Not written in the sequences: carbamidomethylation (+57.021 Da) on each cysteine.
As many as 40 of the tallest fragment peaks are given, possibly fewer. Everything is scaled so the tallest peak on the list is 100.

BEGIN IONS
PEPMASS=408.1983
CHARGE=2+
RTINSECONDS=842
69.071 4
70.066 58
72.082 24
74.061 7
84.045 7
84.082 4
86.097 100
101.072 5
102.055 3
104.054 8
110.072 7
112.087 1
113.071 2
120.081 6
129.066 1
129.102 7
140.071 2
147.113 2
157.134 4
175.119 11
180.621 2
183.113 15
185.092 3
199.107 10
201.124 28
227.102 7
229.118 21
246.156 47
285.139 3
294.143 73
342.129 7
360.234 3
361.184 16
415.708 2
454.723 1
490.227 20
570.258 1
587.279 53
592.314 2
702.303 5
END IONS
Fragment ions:
175.12: y1
246.16: y2
361.18: y3
490.23: y4
587.28: y5
294.14: y5++
702.30: y6
229.12: b2
570.26: y5-NH3
285.14: y5-H2O++
201.12: a2
199.11: PE-CO internal
227.10: PE internal
342.13: DPE internal
70.07: Imm-P
84.05: Imm-E-H2O
86.10: Imm-L/I
102.06: Imm-E
112.09: Imm-R-NH3
Best candidate: IDPEDAR
Certainty: 0.99
Chemical formula: C33H54N10O14; Explained intensity: 81%; Backbone bonds with an ion: 6 of 6; Source protein: Aminotransferase (Pden_0652, A1AZS0); Observed mass: 814.382 Da; Order not fixed by the main ion series: none

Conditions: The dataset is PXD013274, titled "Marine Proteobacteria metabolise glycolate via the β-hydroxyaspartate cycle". This sample is of Paracoccus denitrificans PD1222 origin. Sample details: strain: PD1222; material: cells; time: mid-exponential phase; extract: SDS lysate, tryptic peptides (SP3). The digest was prepared with trypsin. The mass spectrometer was Q Exactive.